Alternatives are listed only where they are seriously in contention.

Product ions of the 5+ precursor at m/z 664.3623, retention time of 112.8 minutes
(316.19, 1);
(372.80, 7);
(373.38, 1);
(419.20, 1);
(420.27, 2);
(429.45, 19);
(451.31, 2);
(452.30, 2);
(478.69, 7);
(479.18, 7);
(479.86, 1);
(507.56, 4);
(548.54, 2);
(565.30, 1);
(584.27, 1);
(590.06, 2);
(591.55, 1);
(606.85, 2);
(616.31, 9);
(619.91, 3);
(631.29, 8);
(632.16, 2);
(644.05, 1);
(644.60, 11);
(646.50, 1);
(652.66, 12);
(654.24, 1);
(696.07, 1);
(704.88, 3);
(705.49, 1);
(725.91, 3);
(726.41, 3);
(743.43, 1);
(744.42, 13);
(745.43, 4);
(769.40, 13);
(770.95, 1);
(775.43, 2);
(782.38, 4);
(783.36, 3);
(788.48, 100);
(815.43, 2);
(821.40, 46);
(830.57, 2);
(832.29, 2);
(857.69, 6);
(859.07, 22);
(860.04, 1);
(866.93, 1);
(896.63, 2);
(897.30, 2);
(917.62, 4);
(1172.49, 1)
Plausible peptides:
#1 (tmtpro)-NPDILVGENDLTALSYLHEPAVLHNLR [90%]
PTMs: a TMTpro tag on the N-terminus
Elemental formula: C142[13C]7H238N38[15N]2O45
Monoisotopic mass: 3316.7740 Da
Intensity explained: 71%
Annotated peaks:
y(21)+++	788.48
y(22)+++	821.40
y(23)+++	859.07
b(5)++	429.45
b(4)	744.42
y(20)+++	769.40
y(5)	652.66
b(3)	631.29
b(5)	857.69
b(4) isotope	745.43
y(16)++	917.62
y(24)+++	896.63
b(3) isotope	632.16

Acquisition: The sample was taken from Mus musculus. Experimental condition: material: retina; mixed conditions: nine mouse strains at 4, 12 and 18 months, both sexes, plus pooled carrier channel. The enzyme used for digestion was trypsin. Note that the data were acquired on Orbitrap Eclipse with CID fragmentation. Fragment masses are of low resolution, good to about 0.5 m/z.